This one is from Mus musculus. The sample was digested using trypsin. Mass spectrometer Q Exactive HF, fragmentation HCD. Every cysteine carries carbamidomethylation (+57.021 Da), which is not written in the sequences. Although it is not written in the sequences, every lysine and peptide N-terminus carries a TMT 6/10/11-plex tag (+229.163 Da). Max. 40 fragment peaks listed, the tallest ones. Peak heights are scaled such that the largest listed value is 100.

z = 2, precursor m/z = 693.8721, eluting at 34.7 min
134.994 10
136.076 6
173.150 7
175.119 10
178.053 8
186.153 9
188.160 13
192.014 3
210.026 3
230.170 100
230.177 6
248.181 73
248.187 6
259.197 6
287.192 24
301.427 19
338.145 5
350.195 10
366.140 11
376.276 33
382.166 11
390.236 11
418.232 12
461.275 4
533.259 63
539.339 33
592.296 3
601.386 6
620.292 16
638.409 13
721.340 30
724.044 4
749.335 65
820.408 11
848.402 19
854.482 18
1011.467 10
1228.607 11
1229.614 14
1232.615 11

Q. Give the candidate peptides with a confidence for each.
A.
- GMDSEVYK (0.99)

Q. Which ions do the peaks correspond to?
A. 136.076: immonium Y, 230.170: tag ion, 259.197: a1, 287.192: b1, 376.276: y1, 390.236: a2, 418.232: b2, 533.259: b3, 539.339: y2, 592.296: a4, 620.292: b4, 638.409: y3, 721.340: a5, 749.335: b5, 820.408: a6, 848.402: b6, 854.482: y5, 1011.467: b7

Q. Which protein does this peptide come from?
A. Potassium/sodium hyperpolarization-activated cyclic nucleotide-gated channel 1 (Hcn1, O88704), residues 231 to 238.

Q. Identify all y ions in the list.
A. y1, y2, y3 and y5.

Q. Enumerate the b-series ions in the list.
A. b1, b2, b3, b4, b5, b6 and b7.